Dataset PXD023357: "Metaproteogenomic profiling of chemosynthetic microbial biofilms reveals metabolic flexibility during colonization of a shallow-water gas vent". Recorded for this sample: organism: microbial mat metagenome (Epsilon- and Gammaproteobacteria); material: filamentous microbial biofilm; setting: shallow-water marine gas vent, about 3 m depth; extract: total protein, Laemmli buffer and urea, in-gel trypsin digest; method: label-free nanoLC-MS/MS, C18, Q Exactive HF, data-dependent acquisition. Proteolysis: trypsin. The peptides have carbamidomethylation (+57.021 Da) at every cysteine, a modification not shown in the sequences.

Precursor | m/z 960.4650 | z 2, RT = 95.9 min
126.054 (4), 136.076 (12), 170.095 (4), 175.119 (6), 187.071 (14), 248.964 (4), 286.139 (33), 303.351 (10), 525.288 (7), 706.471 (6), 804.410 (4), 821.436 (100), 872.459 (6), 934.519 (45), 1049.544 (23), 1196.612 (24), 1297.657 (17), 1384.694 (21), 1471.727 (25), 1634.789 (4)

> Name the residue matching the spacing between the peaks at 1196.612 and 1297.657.
The spacing comes out at 101.045. That corresponds to threonine (T), residue mass 101.048.

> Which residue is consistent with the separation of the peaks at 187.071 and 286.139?
The observed gap, 99.068, agrees with the residue mass of valine (V), 99.068.

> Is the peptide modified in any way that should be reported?
Negative.

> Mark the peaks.
y1 +R = 175.119; y4 +NHV = 525.288; y7 +PAQ = 821.436; y8 +L = 934.519; y9 +D = 1049.544; y10 +F = 1196.612; y11 +T = 1297.657; y12 +S = 1384.694; y13 +S = 1471.727; y14 +Y = 1634.789; b2 +GE = 187.071; b3 +V = 286.139; y7-NH3 = 804.410; imm(Y) = 136.076

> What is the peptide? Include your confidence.
GEVYSSTFDLPAQNHVR, probability 99%

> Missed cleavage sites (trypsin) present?
Zero.

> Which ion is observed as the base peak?
The ion y7 gives the peak at m/z 821.436; it corresponds to the last 7 residues (PAQNHVR), charge 1+.

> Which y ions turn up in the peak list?
y1, y4, y7, y8, y9, y10, y11, y12, y13 and y14.

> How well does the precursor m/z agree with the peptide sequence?
Error in ppm: -1.0 (calculated m/z 960.4659).